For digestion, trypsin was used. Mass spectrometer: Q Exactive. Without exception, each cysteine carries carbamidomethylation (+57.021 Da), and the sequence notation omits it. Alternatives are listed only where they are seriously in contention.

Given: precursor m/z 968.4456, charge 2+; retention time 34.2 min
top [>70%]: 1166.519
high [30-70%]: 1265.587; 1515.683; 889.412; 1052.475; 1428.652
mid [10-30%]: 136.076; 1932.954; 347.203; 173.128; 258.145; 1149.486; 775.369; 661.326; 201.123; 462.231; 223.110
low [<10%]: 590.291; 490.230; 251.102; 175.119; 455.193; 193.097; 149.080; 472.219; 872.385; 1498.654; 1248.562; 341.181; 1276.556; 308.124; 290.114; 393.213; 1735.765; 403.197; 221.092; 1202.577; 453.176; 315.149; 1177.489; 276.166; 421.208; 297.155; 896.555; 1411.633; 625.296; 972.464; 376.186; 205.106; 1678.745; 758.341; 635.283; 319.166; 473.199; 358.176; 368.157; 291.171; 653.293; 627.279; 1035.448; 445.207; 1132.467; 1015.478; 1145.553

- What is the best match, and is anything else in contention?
  1. SLGYSYVNYNNAQDATR - 99%

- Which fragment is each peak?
  y1 (175.12), y2 (276.17), y3 (347.20), y4 (462.23), y5 (590.29), y6 (661.33), y7 (775.37), y8 (889.41), y8(2+) (445.21), y9 (1052.48), y10 (1166.52), y11 (1265.59), y12 (1428.65), y13 (1515.68), y13(2+) (758.34), y14 (1678.75), y15 (1735.77), b2 (201.12), b3 (258.15), b4 (421.21), y8-NH3 (872.39), y9-NH3 (1035.45), y10-NH3 (1149.49), y11-NH3 (1248.56), y12-NH3 (1411.63), y13-NH3 (1498.65), b4-H2O (403.20), b5-H2O (490.23), b6-H2O (653.29), a2 (173.13), a4 (393.21), int GY-CO (193.10), int GY (221.09), int YS (251.10), int GYS-H2O (290.11), int GYS (308.12), Imm-Y (136.08)

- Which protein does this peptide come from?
  Polyadenylate-binding protein (LOC112288089, A0A2K1JXS5, Physcomitrium patens), residues 64 to 80.

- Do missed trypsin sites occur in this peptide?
  No site was missed.

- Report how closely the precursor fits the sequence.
  The theoretical value, m/z 968.4452, yields a relative error of +0.4 ppm.